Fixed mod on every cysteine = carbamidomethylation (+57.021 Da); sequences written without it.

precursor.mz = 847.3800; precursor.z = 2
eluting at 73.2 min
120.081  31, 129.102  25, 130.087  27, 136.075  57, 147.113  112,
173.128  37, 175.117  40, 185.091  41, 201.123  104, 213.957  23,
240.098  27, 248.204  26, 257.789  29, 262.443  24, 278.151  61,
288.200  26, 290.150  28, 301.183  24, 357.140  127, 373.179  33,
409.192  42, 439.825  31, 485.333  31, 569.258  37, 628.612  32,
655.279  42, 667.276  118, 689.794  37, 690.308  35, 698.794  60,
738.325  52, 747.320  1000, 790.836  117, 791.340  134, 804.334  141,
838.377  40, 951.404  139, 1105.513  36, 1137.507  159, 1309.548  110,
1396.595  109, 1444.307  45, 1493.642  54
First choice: LSPSGDSVFHEEMMK [99%]
Formula: C72H112N18O25S2 | Precursor mass error: -1.9 ppm | Matched intensity: 83% | Protein: Tubby-related protein 3 (TULP3, O75386) | Location: 8-22 | Organism: Homo sapiens | Observed mass: 1692.745 Da | Order not fixed by the main ion series: G5-D6, S7-V8
Peak assignments:
- 120.081: immonium F
- 129.102: y1-H2O
- 130.087: y1-NH3
- 147.113: y1
- 173.128: a2
- 185.091: internal SP
- 201.123: b2
- 278.151: y2
- 357.140: internal PSGD
- 409.192: y3
- 569.258: y9^2
- 655.279: y11^2
- 667.276: y5
- 689.794: y12-H2O^2
- 698.794: y12^2
- 747.320: y13^2
- 790.836: y14^2
- 791.340: y14^2 13C
- 804.334: y6
- 838.377: parent-H2O^2
- 951.404: y7
- 1137.507: y9
- 1309.548: y11
- 1396.595: y12
- 1493.642: y13

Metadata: The sample under study is from Homo sapiens. Experimental condition: strain: K562; treatment: none (nuclear proteome); extract: nuclear extract, FASP digest; method: label-free, SAX fractionation; fraction: SAX pH 5. Enzyme used for proteolysis: trypsin. The experiment used HCD for fragmentation.